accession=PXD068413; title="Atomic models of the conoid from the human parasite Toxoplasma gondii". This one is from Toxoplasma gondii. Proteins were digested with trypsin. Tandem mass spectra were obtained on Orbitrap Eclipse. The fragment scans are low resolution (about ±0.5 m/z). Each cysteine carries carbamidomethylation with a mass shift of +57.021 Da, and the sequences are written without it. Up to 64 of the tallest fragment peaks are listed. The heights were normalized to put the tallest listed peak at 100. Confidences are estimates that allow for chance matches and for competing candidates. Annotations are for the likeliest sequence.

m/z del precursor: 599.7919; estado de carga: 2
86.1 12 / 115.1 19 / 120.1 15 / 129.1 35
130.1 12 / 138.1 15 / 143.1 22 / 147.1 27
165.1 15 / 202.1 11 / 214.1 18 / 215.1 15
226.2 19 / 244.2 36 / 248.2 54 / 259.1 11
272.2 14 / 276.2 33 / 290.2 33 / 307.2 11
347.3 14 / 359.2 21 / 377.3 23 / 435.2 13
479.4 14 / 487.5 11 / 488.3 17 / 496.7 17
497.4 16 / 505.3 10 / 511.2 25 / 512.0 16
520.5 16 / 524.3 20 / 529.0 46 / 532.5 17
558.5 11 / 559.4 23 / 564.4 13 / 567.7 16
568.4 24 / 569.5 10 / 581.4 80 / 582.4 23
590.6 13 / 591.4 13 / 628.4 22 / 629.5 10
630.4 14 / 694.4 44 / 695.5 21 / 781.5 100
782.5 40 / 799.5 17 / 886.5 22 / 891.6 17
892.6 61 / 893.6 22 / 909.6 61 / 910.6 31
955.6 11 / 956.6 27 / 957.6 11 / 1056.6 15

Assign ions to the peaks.
147.1: y(1) +K, 248.2: y(2) +T, 377.3: y(3) +E, 524.3: y(4) +F, 581.4: y(5) +G, 694.4: y(6) +L, 781.5: y(7) +S, 909.6: y(8) +Q, 1056.6: y(9) +M[Oxidation], 529.0: y(9)(2+), 564.4: y(10)(2+) +A, 143.1: b(2) +AA, 290.2: b(3) +M[Oxidation], 505.3: b(5) +QS, 129.1: y(1)-18, 359.2: y(3)-18, 272.2: b(3)-18, 488.3: b(5)-17, 115.1: a(2), 86.1: imm L/I, 120.1: imm F, 582.4: y(5) iso1, 695.5: y(6) iso1, 782.5: y(7) iso1, 910.6: y(8) iso1

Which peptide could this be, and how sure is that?
AAM[Oxidation]QSLGFETK [firm, 99%]

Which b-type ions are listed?
b2, b3 and b5.

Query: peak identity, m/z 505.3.
The ion at m/z 505.3 is b(5), corresponding to the first 5 residues (AAMQS), charge 1+.